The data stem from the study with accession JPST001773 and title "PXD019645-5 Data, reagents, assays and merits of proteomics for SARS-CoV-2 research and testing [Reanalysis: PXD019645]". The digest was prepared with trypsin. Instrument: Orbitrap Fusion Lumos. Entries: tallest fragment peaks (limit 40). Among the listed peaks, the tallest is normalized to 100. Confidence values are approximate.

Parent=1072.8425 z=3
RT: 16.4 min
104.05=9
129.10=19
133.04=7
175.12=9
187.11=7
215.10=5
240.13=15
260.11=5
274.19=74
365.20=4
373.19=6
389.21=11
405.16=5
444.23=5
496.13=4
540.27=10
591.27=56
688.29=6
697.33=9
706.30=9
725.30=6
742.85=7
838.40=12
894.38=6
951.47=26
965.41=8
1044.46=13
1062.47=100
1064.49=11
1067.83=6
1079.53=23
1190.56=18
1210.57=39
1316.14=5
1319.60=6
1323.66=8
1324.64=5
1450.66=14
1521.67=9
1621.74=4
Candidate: DVMQNHLLQMLC[Carbamidomethyl]LVAMEKPASTDSDDVR
Certainty: 0.99
Mass error: -0.8 ppm
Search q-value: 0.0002
Precursor neutral mass: 3215.506 Da
Residues the ladder does not order: D1-V2, M3-H6, C12-V14, S21-T22, S24-D25
Ions assigned: imm(M) at 104.05, imm(C(cam)) at 133.04, y1 at 175.12, a2 at 187.11, b2 at 215.10, int. MQ at 260.11, y2 at 274.19, int. NHL at 365.20, int. LQM at 373.19, y3 at 389.21, int. MLC[Carbamidomethyl] at 405.16, int. C[Carbamidomethyl]LVA at 444.23, b9++ at 540.27, y5 at 591.27, y6-H2O at 688.29, y6 at 706.30, b6 at 725.30, b7 at 838.40, y8 at 894.38, b8 at 951.47, y9 at 965.41, y10-H2O at 1044.46, y10 at 1062.47, b9 at 1079.53, y11 at 1190.56, b10 at 1210.57, y12 at 1319.60, b11 at 1323.66, y13 at 1450.66, y14 at 1521.67